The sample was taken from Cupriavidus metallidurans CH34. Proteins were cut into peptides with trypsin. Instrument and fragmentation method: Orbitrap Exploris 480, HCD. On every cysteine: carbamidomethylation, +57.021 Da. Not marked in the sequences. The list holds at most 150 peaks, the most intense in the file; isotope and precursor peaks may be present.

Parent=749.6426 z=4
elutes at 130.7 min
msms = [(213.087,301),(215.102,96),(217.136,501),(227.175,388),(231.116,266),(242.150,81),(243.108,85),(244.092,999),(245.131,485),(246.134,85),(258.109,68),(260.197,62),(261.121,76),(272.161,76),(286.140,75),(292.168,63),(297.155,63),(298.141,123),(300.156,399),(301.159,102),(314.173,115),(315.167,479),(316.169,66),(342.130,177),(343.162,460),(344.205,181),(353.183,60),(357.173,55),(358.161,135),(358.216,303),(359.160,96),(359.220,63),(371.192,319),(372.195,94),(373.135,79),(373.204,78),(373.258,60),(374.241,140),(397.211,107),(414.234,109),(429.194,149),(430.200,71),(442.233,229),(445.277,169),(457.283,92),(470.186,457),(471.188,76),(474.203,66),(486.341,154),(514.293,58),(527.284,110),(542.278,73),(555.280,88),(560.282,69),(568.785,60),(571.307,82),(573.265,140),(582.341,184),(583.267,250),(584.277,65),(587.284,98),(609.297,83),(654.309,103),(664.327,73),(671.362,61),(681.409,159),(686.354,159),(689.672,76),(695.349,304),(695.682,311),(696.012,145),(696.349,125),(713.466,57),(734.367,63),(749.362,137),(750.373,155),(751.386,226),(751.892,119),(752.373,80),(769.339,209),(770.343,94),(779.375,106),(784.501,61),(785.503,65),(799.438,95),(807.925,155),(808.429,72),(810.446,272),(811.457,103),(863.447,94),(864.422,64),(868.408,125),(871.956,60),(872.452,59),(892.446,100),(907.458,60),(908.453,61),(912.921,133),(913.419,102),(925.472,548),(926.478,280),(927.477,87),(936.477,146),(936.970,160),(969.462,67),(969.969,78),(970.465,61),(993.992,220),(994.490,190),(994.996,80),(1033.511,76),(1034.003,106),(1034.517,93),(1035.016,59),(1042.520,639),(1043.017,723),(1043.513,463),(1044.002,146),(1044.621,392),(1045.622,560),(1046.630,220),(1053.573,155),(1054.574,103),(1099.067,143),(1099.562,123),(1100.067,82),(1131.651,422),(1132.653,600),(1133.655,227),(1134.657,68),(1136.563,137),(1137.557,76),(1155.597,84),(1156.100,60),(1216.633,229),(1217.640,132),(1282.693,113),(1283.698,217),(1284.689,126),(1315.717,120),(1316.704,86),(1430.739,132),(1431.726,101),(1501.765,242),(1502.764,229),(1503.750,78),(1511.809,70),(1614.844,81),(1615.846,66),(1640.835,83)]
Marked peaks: y2 +IK 260.197, y3 +N 374.241, y4 +A 445.277, y5 +H 582.341, y6 +V 681.409, y7 +E 810.446, y8 +N(deam) 925.472, y9 +K 1053.573, y9 2+ 527.284, y10 +Y 1216.633, y11 +V 1315.717, y12 +D 1430.739, y13 +A 1501.765, y13 2+ 751.386, y14 +I 1614.844, y14 2+ 807.925, y15 2+ +Q 871.956, y16 2+ +E 936.477, y17 2+ +D 993.992, y18 2+ +P 1042.520, y18 3+ 695.349, y19 2+ +L 1099.067, y20 2+ +L 1155.597, b3 +GAD 244.092, b4 +V 343.162, b5 +V 442.233, b6 +M 573.265, b7 +I 686.354, b8 +L 799.438, y7-NH3 2+ 397.211, y8-H2O 907.458, y8-NH3 908.453, y15-NH3 2+ 863.447, y18-H2O 2+ 1033.511, y18-NH3 2+ 1034.003, a4 315.167, a5 414.234, internal ADV 286.140, internal IAD 300.156, internal DVV 314.173, internal PDE 342.130, internal EQI-H2O 353.183, internal MIL 358.216, internal EQI 371.192, internal DEQ 373.135, internal VMIL 457.283, internal PDEQ 470.186, internal PDEQIA 654.309, internal IAD 13C 301.159, a4 13C 316.169, internal MIL 13C 359.220, internal EQI 13C 372.195, internal PDEQ 13C 471.188, y18 3+ 13C 695.682, y18 3+ 13C2 696.012, y18 3+ 13C3 696.349, y13 2+ 13C 751.892, y14 2+ 13C 808.429, y15 2+ 13C 872.452, y8 13C 926.478, y8 13C2 927.477, y17 2+ 13C 994.490, y17 2+ 13C2 994.996, y18 2+ 13C 1043.017, y18 2+ 13C2 1043.513, y9 13C 1054.574, y19 2+ 13C 1099.562, y19 2+ 13C2 1100.067, y20 2+ 13C 1156.100, y10 13C 1217.640, y13 13C 1502.764, y14 13C 1615.846
Best hit: GADVVMILLPDEQIADVYKN(deam)EVHANIK (almost certain, 99%)
Molecular formula: C133H215N33O43S
Calculated monoisotopic mass: 2994.5372 Da
Error: +1.4 ppm